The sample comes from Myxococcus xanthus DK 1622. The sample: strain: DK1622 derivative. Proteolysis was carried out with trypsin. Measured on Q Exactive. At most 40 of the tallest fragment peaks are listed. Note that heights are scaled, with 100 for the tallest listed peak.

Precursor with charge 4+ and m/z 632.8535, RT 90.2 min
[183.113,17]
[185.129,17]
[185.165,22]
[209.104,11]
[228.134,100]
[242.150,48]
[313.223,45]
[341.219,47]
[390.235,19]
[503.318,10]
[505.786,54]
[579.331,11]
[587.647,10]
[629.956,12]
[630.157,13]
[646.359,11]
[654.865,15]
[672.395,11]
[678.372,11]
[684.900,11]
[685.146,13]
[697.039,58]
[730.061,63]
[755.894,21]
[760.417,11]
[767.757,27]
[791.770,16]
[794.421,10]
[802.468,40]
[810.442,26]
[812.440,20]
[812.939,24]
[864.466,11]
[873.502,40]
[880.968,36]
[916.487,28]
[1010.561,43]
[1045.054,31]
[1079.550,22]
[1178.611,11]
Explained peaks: y4 (390.24); y5 (503.32); y8 (802.47); y9 (873.50); y10 (1010.56); y10++ (505.79); y13++ (654.87); y15++ (755.89); y16++ (812.44); y17++ (880.97); y17+++ (587.65); y18++ (916.49); y21++ (1045.05); y21+++ (697.04); y22+++ (730.06); y23+++ (767.76); y25+++ (810.44); b3 (228.13); b4 (341.22); y13-NH3++ (646.36); a4 (313.22); internal-AL (185.13); internal-AH (209.10); internal-GAL (242.15); y16++ isotope (812.94)
Top hit: VGALVGSIAHLSDQAVHAGEIIGSVK
Match confidence: 0.99
Next best: none found
Elemental formula: C111H186N32O35
Precursor mass error: +3.6 ppm
Matched intensity: 81%
Cleavages seen: 14 of 25
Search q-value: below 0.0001
Source protein: Methyl-accepting chemotaxis protein (MXAN_0174, Q1DFW6)
Position in protein: 343-368
Taxon: Myxococcus xanthus
Order not shown by the fragments: G2-A3, G6-I8, S12-D13, Q14-V16, G19-I21, G23-K26